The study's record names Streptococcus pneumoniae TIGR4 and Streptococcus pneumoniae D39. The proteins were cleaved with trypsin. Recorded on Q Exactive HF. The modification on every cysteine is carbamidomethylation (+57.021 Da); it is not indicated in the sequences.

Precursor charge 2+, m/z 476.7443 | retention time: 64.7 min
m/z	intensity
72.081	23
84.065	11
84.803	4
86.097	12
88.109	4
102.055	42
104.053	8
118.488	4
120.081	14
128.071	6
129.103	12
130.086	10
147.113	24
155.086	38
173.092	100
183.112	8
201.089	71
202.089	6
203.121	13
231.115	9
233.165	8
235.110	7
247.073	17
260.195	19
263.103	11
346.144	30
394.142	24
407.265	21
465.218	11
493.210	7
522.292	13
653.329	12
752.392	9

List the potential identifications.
{"AEVMDFIK": 0.99}

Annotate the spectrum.
a(2) = 173.092; b(2) = 201.089; imm(E) = 102.055; internal-VMD = 346.144; internal-MDF = 394.142; y(1) = 147.113; imm(V) = 72.081; y(3) = 407.265; y(2) = 260.195; internal-MD = 247.073; imm(F) = 120.081; y(4) = 522.292; internal-VM-CO = 203.121; y(5) = 653.329; imm(L/I) = 86.097; y(1)-H2O = 129.103; internal-DF = 263.103; y(1)-NH3 = 130.086; y(6) = 752.392; internal-VM = 231.115; imm(M) = 104.053; internal-VMDF = 493.210

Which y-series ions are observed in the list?
y1, y2, y3, y4, y5 and y6.

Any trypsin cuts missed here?
No.

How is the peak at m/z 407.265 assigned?
m/z 407.265 is due to y(3), that is, the last 3 residues (FIK), charge 1+.

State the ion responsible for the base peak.
Peak at m/z 173.092, assigned a(2): the first 2 residues (AE), charge 1+, minus CO.